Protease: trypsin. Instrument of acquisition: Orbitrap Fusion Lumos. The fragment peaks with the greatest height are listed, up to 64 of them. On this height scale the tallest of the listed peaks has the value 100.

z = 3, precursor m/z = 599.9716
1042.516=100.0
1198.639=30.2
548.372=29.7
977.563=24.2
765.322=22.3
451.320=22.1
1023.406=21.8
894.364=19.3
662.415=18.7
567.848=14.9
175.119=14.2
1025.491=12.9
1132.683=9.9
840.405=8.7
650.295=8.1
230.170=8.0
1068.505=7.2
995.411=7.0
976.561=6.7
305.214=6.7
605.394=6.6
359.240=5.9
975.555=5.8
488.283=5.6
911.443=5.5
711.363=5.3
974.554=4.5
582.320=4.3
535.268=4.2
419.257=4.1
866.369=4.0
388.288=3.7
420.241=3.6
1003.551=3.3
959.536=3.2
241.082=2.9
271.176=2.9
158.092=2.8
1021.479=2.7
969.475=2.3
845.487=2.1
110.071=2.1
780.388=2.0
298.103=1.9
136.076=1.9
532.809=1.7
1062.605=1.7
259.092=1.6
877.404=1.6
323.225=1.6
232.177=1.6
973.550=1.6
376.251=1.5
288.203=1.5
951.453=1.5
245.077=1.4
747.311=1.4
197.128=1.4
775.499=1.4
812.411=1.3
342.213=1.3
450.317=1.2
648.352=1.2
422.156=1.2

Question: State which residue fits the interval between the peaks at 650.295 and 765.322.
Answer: Gap: 115.027 | Match: aspartate (D) | Residue mass: 115.027

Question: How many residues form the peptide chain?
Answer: Peptide length = 11 residues.

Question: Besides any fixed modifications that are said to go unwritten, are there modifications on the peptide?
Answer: Yes - a TMTpro tag on the N-terminus and a TMTpro tag on K11.

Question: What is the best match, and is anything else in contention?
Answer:
#1 [+304.2071]-DDDDEEIGGPK[+304.2071] - 99%

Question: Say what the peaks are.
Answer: 451.320 = y1, 548.372 = y2, 605.394 = y3, 662.415 = y4, 775.499 = y5, 420.241 = b1, 535.268 = b2, 650.295 = b3, 765.322 = b4, 894.364 = b5, 1023.406 = b6, 747.311 = b4-H2O, 866.369 = a5, 995.411 = a6, 305.214 = cleaved tag
Further peaks fit a co-eluting peptide: [+304.2071]-NYEEALR/2 at m/z 599.82, with 175.119 = y1, 288.203 = y2, 359.240 = y3, 488.283 = y4, 582.320 = b2, 711.363 = b3, 780.388 = y6, 840.405 = b4, 911.443 = b5